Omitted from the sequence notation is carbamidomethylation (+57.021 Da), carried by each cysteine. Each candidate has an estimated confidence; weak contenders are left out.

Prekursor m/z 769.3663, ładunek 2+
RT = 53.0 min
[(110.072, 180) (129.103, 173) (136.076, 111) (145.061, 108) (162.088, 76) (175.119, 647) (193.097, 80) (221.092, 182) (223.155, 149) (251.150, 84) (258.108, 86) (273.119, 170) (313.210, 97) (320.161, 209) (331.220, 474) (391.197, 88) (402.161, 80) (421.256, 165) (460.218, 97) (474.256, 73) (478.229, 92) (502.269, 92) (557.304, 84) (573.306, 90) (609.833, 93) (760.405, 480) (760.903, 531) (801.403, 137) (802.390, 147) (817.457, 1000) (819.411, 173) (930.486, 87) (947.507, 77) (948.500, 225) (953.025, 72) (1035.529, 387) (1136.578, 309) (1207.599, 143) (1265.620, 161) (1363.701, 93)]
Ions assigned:
- y1, 175.119
- y3, 421.256
- y7, 817.457
- y8, 948.500
- y9, 1035.529
- y10, 1136.578
- y11, 1265.620
- b2, 145.061
- b3, 273.119
- b4, 402.161
- y8-H2O, 930.486
- int. QE, 258.108
Candidates: {"SGQETSMPLADFVR": "99%"}
Modified residues: none
Chemical formula: C65H104N18O23S
Error: -4.0 ppm
Protein's organism: Frankia alni
Precursor neutral mass: 1536.718 Da
Residues the ladder does not order: S1-G2, P8-D11, F12-V13

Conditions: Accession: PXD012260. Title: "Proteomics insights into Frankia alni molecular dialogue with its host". The sample was sourced from Frankia alni ACN14a. Recorded for this sample: strain: ACN14a. Cleavage enzyme: trypsin. Analysis was carried out on Q Exactive.